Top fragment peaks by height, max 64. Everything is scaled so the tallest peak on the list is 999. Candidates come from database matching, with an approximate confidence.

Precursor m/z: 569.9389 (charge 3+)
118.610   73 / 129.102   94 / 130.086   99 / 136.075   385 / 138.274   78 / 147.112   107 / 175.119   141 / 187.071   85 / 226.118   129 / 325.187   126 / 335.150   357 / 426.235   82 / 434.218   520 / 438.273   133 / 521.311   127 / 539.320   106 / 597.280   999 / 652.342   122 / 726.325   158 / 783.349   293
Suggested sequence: LPQVTPSDSGEYVC(cam)R
Estimated probability: 99%
Mods: carbamidomethylation on C14 | Monoisotopic mass: 1706.7934 Da | Precursor mass error: +0.9 ppm | Cleavages seen: 8 of 14 | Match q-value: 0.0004 | Precursor neutral mass: 1706.795 Da | Order taken from the database: L1-V4, P6-S9
Fragment matches:
* 136.075 = Y immonium
* 175.119 = y1
* 187.071 = internal GE
* 226.118 = internal PQ
* 325.187 = internal PQV
* 335.150 = y2
* 426.235 = internal PQVT
* 434.218 = y3
* 438.273 = b4
* 521.311 = b5-H2O
* 539.320 = b5
* 597.280 = y4
* 726.325 = y5
* 783.349 = y6

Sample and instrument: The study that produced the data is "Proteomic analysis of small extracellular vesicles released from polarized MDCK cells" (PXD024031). Material from Canis lupus familiaris was analysed. Recorded for this sample: strain: MDCK; material: small extracellular vesicles (100,000 g pellet) from conditioned medium; medium: culture medium without fetal bovine serum. enzyme=trypsin. Instrument = Q Exactive.